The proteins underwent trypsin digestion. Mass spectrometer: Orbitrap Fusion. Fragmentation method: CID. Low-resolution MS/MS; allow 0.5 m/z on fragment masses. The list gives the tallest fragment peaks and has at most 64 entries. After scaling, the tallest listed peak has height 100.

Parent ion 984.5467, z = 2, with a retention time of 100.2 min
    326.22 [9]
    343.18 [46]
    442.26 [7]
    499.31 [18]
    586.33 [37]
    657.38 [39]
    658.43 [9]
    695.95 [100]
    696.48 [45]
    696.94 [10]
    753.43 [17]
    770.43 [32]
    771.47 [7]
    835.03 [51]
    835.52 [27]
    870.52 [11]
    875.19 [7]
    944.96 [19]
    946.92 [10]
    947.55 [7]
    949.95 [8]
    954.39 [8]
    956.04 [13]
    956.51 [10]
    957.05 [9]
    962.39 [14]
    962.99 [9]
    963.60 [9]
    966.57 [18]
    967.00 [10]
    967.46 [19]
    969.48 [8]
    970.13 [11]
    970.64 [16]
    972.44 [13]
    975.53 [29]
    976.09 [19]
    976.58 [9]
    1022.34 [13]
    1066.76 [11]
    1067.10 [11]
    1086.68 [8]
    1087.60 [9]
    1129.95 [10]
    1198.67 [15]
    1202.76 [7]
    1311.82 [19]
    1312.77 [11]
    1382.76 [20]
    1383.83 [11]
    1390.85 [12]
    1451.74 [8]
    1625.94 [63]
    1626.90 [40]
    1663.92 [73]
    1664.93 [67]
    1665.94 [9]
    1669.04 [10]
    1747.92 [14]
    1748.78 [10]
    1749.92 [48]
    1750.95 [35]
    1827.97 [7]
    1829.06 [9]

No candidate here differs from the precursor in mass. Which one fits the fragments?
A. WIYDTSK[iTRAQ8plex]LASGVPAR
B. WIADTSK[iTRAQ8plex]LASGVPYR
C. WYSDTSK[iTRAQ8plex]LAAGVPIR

A.

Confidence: 99%
Ions assigned:
  326.22 y3-NH3
  343.18 y3
  442.26 y4
  499.31 y5
  586.33 y6
  657.38 y7
  658.43 y7+i
  695.95 y11²⁺
  753.43 y8-NH3 or y12²⁺
  770.43 y8
  771.47 y8+i
  835.03 y13²⁺
  975.53 p-H2O²⁺
  1198.67 b7
  1202.76 y9
  1311.82 b8
  1312.77 b8+i
  1382.76 b9
  1383.83 b9+i
  1390.85 y11
  1451.74 b10-H2O
  1625.94 b12
  1626.90 b12+i
  1669.04 y13